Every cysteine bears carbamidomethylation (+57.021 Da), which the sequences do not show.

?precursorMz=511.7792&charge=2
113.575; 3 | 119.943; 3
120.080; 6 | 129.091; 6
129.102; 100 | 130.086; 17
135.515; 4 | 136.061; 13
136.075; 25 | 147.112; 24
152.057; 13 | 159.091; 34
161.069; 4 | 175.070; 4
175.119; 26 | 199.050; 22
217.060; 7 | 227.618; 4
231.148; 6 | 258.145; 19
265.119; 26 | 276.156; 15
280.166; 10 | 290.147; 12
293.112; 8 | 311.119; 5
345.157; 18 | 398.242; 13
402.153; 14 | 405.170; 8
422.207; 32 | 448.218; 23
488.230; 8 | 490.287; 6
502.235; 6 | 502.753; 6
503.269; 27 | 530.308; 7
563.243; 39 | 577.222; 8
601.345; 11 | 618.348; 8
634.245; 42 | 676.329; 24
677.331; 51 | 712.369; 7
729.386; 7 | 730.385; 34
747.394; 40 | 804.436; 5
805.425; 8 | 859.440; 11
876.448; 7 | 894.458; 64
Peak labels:
mz,ion
147.112,y1 +K
276.156,y2 +E
490.287,y4 +TI
618.348,y5 +Q
894.458,y7 +FE
747.394,b6
876.448,b7 +E
129.102,y1-H2O
130.086,y1-NH3
258.145,y2-H2O
729.386,b6-H2O
730.385,b6-NH3
503.269,parent-NH3++
120.080,immonium F
Peptide call: KFEQTIEK
Reliability: almost certain
Also possible: none
Modifications: none
Theoretical neutral mass: 1021.5444 Da
Error: -0.6 ppm
Share of listed intensity explained: 39%
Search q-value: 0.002
Species: Arabidopsis thaliana
Neutral mass: 1021.544 Da
Order not shown by the fragments: F2-E3, T5-I6

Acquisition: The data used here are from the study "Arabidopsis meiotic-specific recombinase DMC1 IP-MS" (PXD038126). The sample material stems from Arabidopsis thaliana. The study searched for regulators of the meiotic recombinase DMC1 stability in Arabidopsis by anti-FLAG immunoprecipitation-mass spectrometry of DMC1-FLAG transgenic plants, with empty-vector (FLAG) plants used to remove background interactors. Candidate interactors were analysed for GO enrichment and DMC1 ubiquitination sites were mapped. Conditions of this sample: treatment: anti-FLAG immunoprecipitation. Protein cleavage by trypsin. How were the spectra acquired? On Orbitrap Fusion Lumos, using HCD.